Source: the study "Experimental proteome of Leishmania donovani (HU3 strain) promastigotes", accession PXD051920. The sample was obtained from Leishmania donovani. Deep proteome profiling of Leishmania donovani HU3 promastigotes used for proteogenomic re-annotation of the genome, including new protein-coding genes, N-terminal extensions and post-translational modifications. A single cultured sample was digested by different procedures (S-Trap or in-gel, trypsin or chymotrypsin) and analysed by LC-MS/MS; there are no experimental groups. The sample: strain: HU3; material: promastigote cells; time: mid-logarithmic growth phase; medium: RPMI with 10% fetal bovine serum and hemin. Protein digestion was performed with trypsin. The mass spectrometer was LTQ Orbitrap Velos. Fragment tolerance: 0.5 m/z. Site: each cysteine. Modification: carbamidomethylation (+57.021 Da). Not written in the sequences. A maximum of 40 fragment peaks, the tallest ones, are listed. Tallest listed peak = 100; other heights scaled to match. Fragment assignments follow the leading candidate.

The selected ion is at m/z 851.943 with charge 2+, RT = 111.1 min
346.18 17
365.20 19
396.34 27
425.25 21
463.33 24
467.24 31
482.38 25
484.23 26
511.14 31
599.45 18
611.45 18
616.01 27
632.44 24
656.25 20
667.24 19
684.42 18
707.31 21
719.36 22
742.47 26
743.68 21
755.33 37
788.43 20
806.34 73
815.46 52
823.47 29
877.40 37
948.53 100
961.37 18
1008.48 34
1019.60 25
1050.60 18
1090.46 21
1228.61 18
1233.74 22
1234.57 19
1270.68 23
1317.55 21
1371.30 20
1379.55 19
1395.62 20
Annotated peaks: y6 at 632.44 | y7 at 719.36 | y8 at 806.34 | y9 at 877.40 | y10 at 948.53 | y11 at 1019.60 | y12 at 1090.46 | y13 at 1233.74 | b6 at 684.42 | b7 at 755.33 | y8-H2O at 788.43 | b6-NH3 at 667.24 | a6 at 656.25 | y13 M+1 at 1234.57
Potential peptides:
  VQELE[Methyl]AAAASSAEVASR 0.65
  VQE[Methyl]LEAAAASSAEVASR 0.25
  something unlisted 0.10